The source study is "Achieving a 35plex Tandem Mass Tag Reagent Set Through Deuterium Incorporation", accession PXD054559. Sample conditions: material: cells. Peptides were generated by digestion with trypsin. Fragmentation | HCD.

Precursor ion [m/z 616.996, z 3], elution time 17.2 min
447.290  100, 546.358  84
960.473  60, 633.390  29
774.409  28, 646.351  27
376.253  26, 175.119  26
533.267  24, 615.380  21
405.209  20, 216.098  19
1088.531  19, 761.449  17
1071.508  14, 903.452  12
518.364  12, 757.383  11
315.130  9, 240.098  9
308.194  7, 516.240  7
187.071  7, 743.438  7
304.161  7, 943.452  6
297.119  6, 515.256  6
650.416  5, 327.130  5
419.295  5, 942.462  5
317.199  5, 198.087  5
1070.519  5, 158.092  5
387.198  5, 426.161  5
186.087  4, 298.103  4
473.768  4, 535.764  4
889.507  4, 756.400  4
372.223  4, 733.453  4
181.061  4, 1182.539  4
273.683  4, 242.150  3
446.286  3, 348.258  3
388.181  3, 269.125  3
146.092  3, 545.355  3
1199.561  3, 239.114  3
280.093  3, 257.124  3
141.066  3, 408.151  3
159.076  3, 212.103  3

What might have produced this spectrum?
[+304.2071]-AAVSQQGEQLQTER, probability 99%

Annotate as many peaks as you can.
158.092 [y1-17], 159.076 [internal GE-28], 175.119 [y1], 186.087 [internal QG], 187.071 [internal GE], 198.087 [internal SQ-18], 216.098 [internal SQ], 242.150 [internal QL], 257.124 [internal QQ], 297.119 [internal QGE-18], 304.161 [y2], 315.130 [internal QGE], 348.258 [a1], 376.253 [b1], 387.198 [y3-18], 388.181 [y3-17], 405.209 [y3], 419.295 [a2], 447.290 [b2], 515.256 [y4-18], 516.240 [y4-17], 518.364 [a3], 533.267 [y4], 535.764 [y9-18(2+)], 546.358 [b3], 615.380 [b4-18], 633.390 [b4], 646.351 [y5], 733.453 [a5], 743.438 [b5-18], 756.400 [y6-18], 757.383 [y6-17], 761.449 [b5], 774.409 [y6], 889.507 [b6], 903.452 [y7], 942.462 [y8-18], 943.452 [y8-17], 960.473 [y8], 1070.519 [y9-18], 1071.508 [y9-17], 1088.531 [y9], 1199.561 [y10-17]

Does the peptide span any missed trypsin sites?
No, none.

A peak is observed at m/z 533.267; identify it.
The signal at m/z 533.267 is annotated y4: the last 4 residues (QTER), charge 1+.

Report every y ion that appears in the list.
y1, y2, y3, y4, y5, y6, y7, y8 and y9.